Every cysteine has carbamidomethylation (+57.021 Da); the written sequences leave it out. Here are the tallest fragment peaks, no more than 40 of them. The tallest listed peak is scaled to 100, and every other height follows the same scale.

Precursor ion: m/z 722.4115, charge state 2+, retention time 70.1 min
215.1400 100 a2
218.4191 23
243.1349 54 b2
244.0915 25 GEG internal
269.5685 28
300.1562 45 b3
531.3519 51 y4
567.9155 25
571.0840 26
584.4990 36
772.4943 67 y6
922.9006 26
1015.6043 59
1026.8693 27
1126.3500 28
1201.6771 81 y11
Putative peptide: IEGEGSVLQAK[Lactyl]LK [weak]
Neutral mass: 1442.808 Da

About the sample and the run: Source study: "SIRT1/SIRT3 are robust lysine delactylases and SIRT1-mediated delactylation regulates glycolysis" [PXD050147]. Derived from Homo sapiens. Sample conditions: strain: HepG2; material: cells; health: hepatoblastoma; genotype: SIRT1 knockout; extract: lysine lactylation peptide enrichment (pan anti-Kla). Digestion enzyme: trypsin. Run on Q Exactive HF, fragmented with HCD.